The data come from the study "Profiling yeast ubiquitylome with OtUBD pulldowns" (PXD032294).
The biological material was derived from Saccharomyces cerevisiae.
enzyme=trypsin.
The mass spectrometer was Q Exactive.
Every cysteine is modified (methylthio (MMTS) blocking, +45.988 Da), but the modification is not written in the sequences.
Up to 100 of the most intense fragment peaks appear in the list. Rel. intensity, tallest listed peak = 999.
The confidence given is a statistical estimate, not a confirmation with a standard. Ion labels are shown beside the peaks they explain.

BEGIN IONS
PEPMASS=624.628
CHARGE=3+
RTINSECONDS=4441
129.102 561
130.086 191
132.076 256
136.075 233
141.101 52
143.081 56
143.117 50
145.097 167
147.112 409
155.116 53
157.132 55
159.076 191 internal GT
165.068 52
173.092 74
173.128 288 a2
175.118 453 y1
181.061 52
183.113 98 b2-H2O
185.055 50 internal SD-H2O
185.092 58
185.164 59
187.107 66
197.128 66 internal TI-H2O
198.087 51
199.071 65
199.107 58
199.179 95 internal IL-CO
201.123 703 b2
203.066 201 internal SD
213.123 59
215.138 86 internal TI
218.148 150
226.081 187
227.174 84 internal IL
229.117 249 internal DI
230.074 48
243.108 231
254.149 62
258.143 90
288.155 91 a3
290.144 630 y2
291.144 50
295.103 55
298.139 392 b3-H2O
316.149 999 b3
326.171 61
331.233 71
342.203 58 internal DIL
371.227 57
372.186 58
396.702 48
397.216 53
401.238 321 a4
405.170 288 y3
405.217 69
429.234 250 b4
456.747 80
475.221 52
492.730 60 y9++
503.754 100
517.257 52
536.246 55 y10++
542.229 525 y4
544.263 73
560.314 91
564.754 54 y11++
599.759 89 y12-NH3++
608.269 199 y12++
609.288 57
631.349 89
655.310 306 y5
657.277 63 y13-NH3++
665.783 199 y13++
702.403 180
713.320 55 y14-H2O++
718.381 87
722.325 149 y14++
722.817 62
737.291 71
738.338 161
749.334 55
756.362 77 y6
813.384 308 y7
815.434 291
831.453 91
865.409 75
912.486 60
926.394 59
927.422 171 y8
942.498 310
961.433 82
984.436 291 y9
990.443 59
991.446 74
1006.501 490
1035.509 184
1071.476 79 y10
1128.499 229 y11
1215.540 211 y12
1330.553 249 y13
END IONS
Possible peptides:
#1 ISDILDSGSGNGTIHDDR: almost certain, 99%
Matched intensity: 56%
Cleavages seen: 16 of 17
Source protein: Zinc-regulated GTPase metalloprotein activator 1 (ZNG1, P53729)
Protein positions: 296-313
Taxon: Saccharomyces cerevisiae
Neutral mass: 1870.862 Da